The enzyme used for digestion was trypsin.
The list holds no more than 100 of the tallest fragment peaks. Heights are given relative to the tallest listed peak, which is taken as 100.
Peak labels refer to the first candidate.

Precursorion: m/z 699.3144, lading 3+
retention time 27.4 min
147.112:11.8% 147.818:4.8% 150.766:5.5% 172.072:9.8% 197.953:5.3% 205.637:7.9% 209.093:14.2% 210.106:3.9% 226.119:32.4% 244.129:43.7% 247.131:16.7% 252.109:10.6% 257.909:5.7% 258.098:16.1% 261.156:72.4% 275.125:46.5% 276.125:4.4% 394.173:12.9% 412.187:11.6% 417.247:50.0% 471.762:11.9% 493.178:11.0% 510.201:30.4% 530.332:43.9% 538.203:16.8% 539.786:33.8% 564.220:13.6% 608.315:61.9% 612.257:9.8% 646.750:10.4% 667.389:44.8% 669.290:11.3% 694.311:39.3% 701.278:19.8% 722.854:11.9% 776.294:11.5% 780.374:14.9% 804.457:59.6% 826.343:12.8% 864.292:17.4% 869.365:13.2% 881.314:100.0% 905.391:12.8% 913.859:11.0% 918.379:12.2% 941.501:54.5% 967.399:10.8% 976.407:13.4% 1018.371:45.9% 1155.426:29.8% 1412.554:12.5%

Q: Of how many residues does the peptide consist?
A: Residues: 18.

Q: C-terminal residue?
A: Lysine, symbol K.

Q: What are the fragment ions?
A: 147.112: y1, 261.156: y2, 417.247: y4, 530.332: y5, 667.389: y6, 804.457: y7, 941.501: y8, 539.786: y9^2, 608.315: y10^2, 722.854: y12^2, 172.072: b2, 538.203: b5, 881.314: b8, 1018.371: b9, 1155.426: b10, 646.750: b11^2, 918.379: b16^2, 244.129: y2-NH3, 864.292: b8-NH3, 247.131: HH-CO internal, 252.109: NH internal, 275.125: HH internal, 412.187: HHH internal

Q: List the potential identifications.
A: GNDNHNNDHHHHHLGVNK
Conf.: 0.99

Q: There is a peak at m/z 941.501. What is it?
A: The m/z 941.501 peak is y8, meaning the last 8 residues (HHHLGVNK), charge 1+.

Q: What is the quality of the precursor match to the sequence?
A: Theoretical m/z = 699.3149, thus error = -0.7 ppm.

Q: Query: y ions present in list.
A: y1, y2, y4, y5, y6, y7, y8, y9, y10 and y12.